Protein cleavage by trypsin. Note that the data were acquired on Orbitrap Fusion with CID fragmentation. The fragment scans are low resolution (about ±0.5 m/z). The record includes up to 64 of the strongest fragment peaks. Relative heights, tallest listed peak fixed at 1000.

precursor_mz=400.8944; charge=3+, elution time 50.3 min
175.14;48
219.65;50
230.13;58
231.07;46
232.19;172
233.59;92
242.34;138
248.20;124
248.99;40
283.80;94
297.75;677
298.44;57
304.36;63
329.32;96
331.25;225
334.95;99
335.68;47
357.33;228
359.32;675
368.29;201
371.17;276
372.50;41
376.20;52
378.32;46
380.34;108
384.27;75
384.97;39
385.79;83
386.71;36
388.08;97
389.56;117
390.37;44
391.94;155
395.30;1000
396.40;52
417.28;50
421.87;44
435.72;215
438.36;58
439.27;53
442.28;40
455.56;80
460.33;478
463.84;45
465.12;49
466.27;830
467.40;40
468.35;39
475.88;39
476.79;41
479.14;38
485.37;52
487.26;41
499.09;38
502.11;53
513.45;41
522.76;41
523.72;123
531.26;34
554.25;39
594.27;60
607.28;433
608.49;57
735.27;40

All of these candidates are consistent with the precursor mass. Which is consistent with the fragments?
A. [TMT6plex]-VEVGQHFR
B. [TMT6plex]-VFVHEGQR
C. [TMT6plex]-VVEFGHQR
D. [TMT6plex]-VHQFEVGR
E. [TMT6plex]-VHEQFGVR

Answer: D

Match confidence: very high, 99%
What each peak is: 175.14 = y1 | 232.19 = y2 | 297.75 = b3++ | 329.32 = b1 | 331.25 = y3 | 359.32 = y6-H2O++ | 368.29 = y6++ | 371.17 = b4++ | 395.30 = precursor-H2O+++ | 435.72 = b5++ | 438.36 = a2 | 460.33 = y4 | 466.27 = b2 | 467.40 = b2 13C | 485.37 = b6++ | 607.28 = y5